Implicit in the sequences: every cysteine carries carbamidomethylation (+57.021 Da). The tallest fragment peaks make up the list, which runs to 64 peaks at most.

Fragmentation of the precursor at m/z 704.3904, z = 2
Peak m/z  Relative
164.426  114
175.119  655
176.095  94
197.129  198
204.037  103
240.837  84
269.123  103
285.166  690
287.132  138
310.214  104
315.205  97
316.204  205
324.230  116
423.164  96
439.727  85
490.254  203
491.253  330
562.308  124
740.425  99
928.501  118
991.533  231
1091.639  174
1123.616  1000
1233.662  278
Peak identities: y1 +R at 175.119; y9 at 1123.616; y9 2+ at 562.308; b3 +AGR at 285.166; b8 2+ at 439.727; b9 +L at 991.533; b11 +LE at 1233.662; y2-NH3 at 287.132; internal PV at 197.129
Sequence: AGRPVYYALLER (prob. 0.90)
PTMs: none
Chemical formula: C65H102N18O17
Precursor mass error: -0.6 ppm
Matched intensity: 63%
Backbone bonds with an ion: 4 of 11
Source protein: Ketol-acid reductoisomerase (NADP(+)) (ilvC, O67289)
Protein's organism: Aquifex aeolicus
Stretches of unproven order: A1-R3, P4-A8, L10-E11

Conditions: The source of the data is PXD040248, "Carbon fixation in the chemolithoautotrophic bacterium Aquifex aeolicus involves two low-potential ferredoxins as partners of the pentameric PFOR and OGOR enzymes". The sample under study is from Aquifex aeolicus. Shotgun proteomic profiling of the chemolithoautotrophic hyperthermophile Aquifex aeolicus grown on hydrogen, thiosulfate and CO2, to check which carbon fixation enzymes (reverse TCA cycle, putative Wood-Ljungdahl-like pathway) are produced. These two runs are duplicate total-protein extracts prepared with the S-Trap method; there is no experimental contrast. Sample conditions: strain: VF5; material: cells; medium: SME mineral medium with H2/CO2 and thiosulfate; time: late exponential phase; extract: soluble fraction. Cleavage enzyme: trypsin. Instrument: Q Exactive, HCD.